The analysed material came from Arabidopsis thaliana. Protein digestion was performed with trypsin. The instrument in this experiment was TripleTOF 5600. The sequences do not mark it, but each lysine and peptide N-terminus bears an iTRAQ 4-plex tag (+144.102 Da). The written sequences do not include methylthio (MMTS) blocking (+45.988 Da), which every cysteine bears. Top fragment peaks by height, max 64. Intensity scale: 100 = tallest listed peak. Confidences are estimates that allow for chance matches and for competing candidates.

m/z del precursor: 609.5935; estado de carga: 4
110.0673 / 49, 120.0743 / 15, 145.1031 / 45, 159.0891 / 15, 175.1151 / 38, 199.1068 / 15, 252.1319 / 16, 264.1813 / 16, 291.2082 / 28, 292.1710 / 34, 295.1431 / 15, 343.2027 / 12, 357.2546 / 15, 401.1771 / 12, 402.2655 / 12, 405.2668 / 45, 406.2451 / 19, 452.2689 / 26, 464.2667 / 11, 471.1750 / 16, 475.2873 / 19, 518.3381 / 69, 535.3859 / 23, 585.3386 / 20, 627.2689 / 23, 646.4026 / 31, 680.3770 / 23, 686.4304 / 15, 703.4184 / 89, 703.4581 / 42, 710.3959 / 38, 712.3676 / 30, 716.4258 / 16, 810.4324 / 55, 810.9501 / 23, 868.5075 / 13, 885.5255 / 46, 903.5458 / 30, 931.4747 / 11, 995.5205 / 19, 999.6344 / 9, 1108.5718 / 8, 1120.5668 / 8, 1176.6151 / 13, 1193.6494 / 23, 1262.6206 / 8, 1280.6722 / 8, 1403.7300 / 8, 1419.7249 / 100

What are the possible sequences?
FILQGISLPEEDRLPASLHR (confidence 0.99)

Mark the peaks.
1419.7249: y12+; 703.4184: b5+; 518.3381: b3+; 810.4324: y14++; 885.5255: b7-H2O+; 405.2668: b2+; 292.1710: y5++; 646.4026: b4+; 903.5458: b7+; 627.2689: internal PEEDR; 680.3770: y6+; 1193.6494: y10+; 475.2873: y8++; 471.1750: internal PEED; 264.1813: a1+; 1176.6151: y10-NH3+; 401.1771: internal EDR

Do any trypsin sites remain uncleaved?
Yes, 1: after R13.

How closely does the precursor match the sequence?
By calculation the m/z is 609.5936, which means an error of -0.2 ppm.

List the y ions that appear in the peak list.
y5, y6, y8, y10, y12 and y14.